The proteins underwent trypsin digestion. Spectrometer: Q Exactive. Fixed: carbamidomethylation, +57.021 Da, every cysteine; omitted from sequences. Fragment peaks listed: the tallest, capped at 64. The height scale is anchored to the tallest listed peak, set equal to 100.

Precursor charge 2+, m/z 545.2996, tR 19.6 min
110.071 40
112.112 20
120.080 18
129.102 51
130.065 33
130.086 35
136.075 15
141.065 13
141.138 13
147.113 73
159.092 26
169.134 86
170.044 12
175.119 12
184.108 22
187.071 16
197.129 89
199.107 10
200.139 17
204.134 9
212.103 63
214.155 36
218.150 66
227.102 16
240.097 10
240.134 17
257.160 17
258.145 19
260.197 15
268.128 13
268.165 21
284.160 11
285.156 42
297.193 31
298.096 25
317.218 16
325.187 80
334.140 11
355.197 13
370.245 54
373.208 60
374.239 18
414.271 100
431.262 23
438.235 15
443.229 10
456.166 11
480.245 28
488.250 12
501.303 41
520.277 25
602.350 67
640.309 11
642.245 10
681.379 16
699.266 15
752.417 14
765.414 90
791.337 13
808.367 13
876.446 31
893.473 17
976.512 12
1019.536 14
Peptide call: (+26)-LGQYTSPVAK (85%); or something unlisted (15%)
Mass error: -1.8 ppm
Intensity explained: 54%
Bonds covered: 8 of 9
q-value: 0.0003
Order not shown by the fragments: L1-G2
Annotation: 414.27 is y_4, 765.41 is y_7, 197.13 is b_2, 169.13 is a_2, 325.19 is b_3, 147.11 is y_1, 602.35 is y_6, 218.15 is y_2, 129.10 is y_1-18, 501.30 is y_5, 130.09 is y_1-17, 876.45 is y_8-17, 297.19 is a_3, 268.17 is internal PVA, 112.11 is a_1, 893.47 is y_8, 200.14 is y_2-18, 317.22 is y_3, 136.08 is imm(Y), 438.24 is y_8-18^2+, 355.20 is internal SPVA, 488.25 is b_4, 284.16 is internal SPV